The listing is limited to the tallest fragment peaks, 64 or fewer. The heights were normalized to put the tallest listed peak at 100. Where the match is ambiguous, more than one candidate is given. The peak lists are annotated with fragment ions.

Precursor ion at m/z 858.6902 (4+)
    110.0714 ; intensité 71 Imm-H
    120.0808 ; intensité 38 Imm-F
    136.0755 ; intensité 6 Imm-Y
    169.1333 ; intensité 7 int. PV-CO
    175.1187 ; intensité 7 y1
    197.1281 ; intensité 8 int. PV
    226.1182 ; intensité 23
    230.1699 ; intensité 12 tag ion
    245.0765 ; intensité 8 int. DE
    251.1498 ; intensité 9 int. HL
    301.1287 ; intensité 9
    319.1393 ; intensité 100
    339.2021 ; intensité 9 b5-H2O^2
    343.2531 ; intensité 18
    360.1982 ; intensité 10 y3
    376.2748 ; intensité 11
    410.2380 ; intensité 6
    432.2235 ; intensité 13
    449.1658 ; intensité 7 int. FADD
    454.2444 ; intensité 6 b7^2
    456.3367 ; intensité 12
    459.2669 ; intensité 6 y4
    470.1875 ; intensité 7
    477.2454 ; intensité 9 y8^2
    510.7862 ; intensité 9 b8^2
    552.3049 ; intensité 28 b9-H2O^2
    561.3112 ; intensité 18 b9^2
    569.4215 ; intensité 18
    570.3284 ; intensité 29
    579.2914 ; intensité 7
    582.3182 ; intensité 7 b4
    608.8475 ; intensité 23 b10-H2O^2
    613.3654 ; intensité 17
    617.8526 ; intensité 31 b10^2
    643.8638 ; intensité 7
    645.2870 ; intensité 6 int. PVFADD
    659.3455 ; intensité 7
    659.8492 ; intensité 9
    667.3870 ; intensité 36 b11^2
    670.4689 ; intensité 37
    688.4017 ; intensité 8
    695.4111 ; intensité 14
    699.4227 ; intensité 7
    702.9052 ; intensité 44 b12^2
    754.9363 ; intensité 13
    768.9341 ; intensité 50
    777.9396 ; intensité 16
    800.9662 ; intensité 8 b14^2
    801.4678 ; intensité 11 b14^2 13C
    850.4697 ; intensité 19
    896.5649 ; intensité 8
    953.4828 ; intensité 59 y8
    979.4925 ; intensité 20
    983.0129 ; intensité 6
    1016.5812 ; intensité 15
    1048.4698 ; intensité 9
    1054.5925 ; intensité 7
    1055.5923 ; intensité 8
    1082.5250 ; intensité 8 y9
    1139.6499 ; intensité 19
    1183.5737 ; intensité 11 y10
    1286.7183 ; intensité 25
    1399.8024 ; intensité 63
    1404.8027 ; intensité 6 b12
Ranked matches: {"(tmt)-GGTHLPDITLVAPVFADDEATEPSFYVANR": "99%"}
Modified residues: a TMT 6/10/11-plex tag on the N-terminus
Elemental formula: C152[13C]4H236N37[15N]O49
Monoisotopic mass: 3430.7248 Da
Cleavages seen: 14 of 29
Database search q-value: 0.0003
Stretches of unproven order: G1-H4, L5-D7, P13-V14, F15-A20, P23-Y26, A28-N29

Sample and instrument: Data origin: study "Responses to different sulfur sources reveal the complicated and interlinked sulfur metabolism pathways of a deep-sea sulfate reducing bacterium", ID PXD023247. Origin (species): Oceanidesulfovibrio marinus. Recorded for this sample: run type: fraction series; strain: CS1; material: cells. The proteins underwent trypsin digestion. Measured on Q Exactive Plus (HCD).